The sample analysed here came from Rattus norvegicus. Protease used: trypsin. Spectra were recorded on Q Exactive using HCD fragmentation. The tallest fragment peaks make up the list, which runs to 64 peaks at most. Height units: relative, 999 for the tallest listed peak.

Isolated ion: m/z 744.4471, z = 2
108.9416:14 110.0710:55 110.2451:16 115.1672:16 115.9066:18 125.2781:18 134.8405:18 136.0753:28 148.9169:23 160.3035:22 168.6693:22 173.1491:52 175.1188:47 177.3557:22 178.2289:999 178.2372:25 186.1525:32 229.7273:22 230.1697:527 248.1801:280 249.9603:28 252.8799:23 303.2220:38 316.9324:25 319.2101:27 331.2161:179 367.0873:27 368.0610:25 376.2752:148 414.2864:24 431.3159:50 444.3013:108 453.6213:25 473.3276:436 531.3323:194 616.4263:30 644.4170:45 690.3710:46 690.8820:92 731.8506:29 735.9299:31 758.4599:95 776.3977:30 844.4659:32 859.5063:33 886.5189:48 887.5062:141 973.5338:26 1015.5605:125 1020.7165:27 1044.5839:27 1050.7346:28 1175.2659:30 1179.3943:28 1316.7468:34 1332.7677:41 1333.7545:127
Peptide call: [+229.1629]-TLSINEQPK[+229.1629] 0.99
Calculated monoisotopic mass: 1486.8761 Da
Share of listed intensity explained: 46%
Bond coverage: 8 of 8
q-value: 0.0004
Species: Rattus norvegicus
Observed mass: 1486.880 Da
Annotation: 230.1697 whole tag | 303.2220 a1 | 331.2161 b1 | 376.2752 y1 | 444.3013 b2 | 473.3276 y2 | 531.3323 b3 | 616.4263 a4 | 644.4170 b4 | 735.9299 parent-NH3^2 | 758.4599 b5 | 844.4659 y5 | 859.5063 a6 | 887.5062 b6 | 1015.5605 b7 | 1044.5839 y7